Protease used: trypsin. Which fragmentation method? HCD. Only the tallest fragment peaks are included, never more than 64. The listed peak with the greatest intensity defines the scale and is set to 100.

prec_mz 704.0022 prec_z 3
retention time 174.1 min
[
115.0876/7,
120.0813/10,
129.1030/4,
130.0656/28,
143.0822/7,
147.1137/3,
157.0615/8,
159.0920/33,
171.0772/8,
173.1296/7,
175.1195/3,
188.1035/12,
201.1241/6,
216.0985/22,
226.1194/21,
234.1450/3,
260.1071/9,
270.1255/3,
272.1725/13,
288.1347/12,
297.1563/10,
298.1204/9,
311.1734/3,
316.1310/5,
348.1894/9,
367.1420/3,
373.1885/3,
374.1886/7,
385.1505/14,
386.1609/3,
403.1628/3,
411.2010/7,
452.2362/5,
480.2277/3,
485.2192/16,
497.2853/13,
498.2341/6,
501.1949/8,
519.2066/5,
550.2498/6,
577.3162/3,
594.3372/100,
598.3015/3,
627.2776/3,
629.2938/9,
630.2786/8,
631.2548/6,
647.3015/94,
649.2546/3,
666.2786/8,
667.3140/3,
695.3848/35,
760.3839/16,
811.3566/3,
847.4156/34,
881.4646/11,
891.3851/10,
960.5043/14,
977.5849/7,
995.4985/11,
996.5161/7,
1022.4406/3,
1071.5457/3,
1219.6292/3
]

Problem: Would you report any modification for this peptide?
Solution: Negative.

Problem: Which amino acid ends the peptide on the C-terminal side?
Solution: The residue is lysine (K).

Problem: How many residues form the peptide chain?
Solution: Length: 19 residues.

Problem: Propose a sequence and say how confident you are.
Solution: NTSTDFPQMQLSLPSDNSK 90%

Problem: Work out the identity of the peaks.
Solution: imm. F 120.0813, y1-H2O 129.1030, y1 147.1137, a2 188.1035, b2 216.0985, y2 234.1450, y3 348.1894, int. FPQ 373.1885, int. PQMQ 485.2192, b5-H2O 501.1949, b5 519.2066, y5 550.2498, int. PQMQL 598.3015, y6-H2O 629.2938, y6-NH3 630.2786, y6 647.3015, b6-NH3 649.2546, b6 666.2786, y7 760.3839, y8 847.4156, b8 891.3851, y9 960.5043, b9 1022.4406, y10-NH3 1071.5457

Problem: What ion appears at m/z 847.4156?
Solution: The m/z 847.4156 peak is y8, meaning the last 8 residues (SLPSDNSK), charge 1+.